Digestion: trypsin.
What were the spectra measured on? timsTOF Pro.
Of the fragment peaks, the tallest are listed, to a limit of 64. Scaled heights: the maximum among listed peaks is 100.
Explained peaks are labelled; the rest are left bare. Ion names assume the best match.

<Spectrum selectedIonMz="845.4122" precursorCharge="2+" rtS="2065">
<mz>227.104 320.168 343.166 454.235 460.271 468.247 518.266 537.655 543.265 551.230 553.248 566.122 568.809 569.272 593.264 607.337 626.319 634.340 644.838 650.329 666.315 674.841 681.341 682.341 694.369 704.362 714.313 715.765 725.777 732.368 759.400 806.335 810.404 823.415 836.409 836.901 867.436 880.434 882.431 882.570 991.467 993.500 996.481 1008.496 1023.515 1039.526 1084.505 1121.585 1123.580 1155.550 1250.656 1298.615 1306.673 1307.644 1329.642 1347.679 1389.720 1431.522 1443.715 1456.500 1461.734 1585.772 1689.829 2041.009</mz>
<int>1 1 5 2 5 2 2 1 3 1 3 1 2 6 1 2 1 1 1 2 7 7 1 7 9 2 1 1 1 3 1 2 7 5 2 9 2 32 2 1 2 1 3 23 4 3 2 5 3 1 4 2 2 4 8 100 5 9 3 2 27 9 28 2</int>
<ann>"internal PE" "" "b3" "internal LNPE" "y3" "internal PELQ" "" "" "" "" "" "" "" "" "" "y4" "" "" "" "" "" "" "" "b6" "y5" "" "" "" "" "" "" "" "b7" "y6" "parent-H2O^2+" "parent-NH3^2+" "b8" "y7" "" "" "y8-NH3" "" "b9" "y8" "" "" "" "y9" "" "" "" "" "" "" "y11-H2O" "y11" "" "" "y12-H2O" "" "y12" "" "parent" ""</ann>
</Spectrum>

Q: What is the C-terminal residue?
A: That is arginine (R).

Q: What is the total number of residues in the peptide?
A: The peptide is 14 residues long.

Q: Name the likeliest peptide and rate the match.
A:
* DLNPELQGESFWVR, high, 99%

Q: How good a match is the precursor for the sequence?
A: Calculation gives m/z 845.4152, hence an error of -3.5 ppm.

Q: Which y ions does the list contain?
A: y3, y4, y5, y6, y7, y8, y9, y11 and y12.

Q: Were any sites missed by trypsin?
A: Missed sites: 0.